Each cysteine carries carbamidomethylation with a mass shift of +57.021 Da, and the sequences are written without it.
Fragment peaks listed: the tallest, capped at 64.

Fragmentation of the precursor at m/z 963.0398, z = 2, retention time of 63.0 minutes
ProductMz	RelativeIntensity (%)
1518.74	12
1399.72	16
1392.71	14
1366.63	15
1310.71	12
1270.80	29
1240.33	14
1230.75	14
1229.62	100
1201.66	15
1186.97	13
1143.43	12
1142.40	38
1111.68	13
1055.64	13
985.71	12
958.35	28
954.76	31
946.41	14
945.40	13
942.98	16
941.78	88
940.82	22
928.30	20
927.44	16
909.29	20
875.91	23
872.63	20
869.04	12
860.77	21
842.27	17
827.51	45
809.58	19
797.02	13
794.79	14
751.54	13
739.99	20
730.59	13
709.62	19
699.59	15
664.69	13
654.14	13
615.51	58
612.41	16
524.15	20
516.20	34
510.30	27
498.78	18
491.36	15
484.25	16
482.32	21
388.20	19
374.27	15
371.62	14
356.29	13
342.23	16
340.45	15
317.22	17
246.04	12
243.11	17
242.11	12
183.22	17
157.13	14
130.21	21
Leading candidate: K[Carbamyl]AVAELKSDIPDVQAGIK
Chance of being right: 0.55
Also possible: [Carbamyl]-KAVAELKSDIPDVQAGIK 0.25
Peak assignments under the best match: y3 = 317.22, y4 = 388.20, y5 = 516.20, y6 = 615.51, y7 = 730.59, y8 = 827.51, y10 = 1055.64, y11 = 1142.40, y12 = 1270.80, y16²⁺ = 842.27, b2 = 243.11, b3 = 342.23, b9 = 985.71, b12 = 1310.71, y2-H2O = 242.11, b5-H2O = 524.15, b13-NH3 = 1392.71, y11 isotope = 1143.43

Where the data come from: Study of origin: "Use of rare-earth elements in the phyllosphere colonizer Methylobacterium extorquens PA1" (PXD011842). Species: Methylorubrum extorquens PA1. Peptides were produced with trypsin as the protease. Data were collected with HCD fragmentation on Orbitrap Fusion. Low-resolution MS/MS; allow 0.5 m/z on fragment masses.